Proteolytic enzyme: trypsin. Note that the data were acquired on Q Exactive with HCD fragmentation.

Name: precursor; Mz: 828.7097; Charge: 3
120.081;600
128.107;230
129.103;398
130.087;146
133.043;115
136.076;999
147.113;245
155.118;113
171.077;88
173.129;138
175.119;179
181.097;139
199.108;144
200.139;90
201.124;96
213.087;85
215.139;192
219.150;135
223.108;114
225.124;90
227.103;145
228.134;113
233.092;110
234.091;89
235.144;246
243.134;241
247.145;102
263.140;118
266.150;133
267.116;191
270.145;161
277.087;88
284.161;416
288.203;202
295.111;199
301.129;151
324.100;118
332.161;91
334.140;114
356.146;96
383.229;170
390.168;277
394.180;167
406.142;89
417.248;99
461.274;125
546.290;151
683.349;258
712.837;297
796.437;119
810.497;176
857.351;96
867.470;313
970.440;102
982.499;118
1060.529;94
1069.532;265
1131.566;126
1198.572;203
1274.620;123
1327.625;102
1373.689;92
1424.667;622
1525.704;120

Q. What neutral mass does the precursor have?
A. 2483.107 Da, obtained as 3 × (m/z − 1.00728).

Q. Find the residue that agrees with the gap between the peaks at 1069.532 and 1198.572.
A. Observed difference: 129.040. Matching residue: glutamate (E). Residue mass: 129.043.

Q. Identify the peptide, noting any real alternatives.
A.
1. LEM[+15.9949]FVYC[+57.0215]TPEESDALHEELR, 99%

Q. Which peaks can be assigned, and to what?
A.
| m/z | ion |
|---|---|
| 120.081 | immonium F |
| 133.043 | immonium C(cam) |
| 136.076 | immonium Y |
| 175.119 | y1 |
| 181.097 | int. TP-H2O |
| 199.108 | int. TP |
| 215.139 | a2 |
| 219.150 | int. FV-CO |
| 225.124 | b2-H2O |
| 227.103 | int. PE |
| 235.144 | int. VY-CO |
| 243.134 | b2 |
| 247.145 | int. FV |
| 263.140 | int. VY |
| 267.116 | int. M[+15.9949]F-CO |
| 277.087 | int. EM[+15.9949] |
| 288.203 | y2 |
| 295.111 | int. M[+15.9949]F |
| 324.100 | int. YC[+57.0215] |
| 356.146 | int. PEE |
| 390.168 | b3 |
| 394.180 | int. M[+15.9949]FV |
| 417.248 | y3 |
| 546.290 | y4 |
| 683.349 | y5 |
| 712.837 | y12 2+ |
| 796.437 | y6 |
| 867.470 | y7 |
| 982.499 | y8 |
| 1069.532 | y9 |
| 1198.572 | y10 |
| 1327.625 | y11 |
| 1424.667 | y12 |
| 1525.704 | y13 |

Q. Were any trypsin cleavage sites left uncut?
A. No, none.

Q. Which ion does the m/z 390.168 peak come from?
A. That peak, m/z 390.168, is b3: the first 3 residues (LEM), charge 1+.

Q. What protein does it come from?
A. Serine--tRNA ligase (serS, Q73KB2), residues 282 to 301.

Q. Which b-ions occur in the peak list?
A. b2 and b3.